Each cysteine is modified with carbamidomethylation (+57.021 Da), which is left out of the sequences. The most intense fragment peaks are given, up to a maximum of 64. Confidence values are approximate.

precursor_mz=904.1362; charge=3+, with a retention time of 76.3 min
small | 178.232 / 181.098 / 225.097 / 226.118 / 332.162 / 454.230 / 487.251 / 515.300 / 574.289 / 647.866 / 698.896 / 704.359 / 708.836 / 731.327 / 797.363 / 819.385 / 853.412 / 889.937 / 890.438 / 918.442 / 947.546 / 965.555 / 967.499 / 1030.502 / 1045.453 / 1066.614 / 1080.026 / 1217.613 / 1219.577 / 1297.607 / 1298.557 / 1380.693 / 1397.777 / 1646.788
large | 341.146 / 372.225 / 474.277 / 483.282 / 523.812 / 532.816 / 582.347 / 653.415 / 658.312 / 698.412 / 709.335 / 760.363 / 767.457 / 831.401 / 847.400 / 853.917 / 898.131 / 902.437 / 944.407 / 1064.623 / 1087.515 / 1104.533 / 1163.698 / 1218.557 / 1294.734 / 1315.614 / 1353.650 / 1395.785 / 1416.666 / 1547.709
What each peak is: y3+ +PQK (372.225), y4+ +D (487.251), y5+ +S (574.289), y6+ +W (760.363), y7+ +A (831.401), y8+ +A (902.437), y9+ +Q (1030.502), y10+ +G (1087.515), y11+ +M (1218.557), y12+ +P (1315.614), y12++ (658.312), y13+ +T (1416.666), y13++ (708.836), y14+ +M (1547.709), y15+ +V (1646.788), b6+ (653.415), b7+ +N (767.457), b9+ +PT (965.555), b9++ (483.282), b10+ +V (1064.623), b10++ (532.816), b11+ +V (1163.698), b11++ (582.347), b12+ +M (1294.734), b12++ (647.866), b13+ +T (1395.785), y12-H2O+ (1297.607), b9-H2O+ (947.546), b9-H2O++ (474.277), b10-H2O++ (523.812), b19-NH3++ (967.499), precursor-H2O+++ (898.131), internal PQ (226.118), internal VMT (332.162), internal DPQ (341.146), y13++ isotope (709.335)
Candidates:
- IRVNAVNPTVVMTPMGQAAWSDPQK | secure, 99%
Elemental formula: C118H192N34O35S2 | Monoisotopic mass: 2709.3731 Da | Error: +5.0 ppm | Backbone bonds with an ion: 16 of 24 | Stretches of unproven order: I1-V6, P8-T9, P23-K25

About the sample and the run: The proteins were cleaved with trypsin. These are HCD spectra acquired on Orbitrap Fusion Lumos.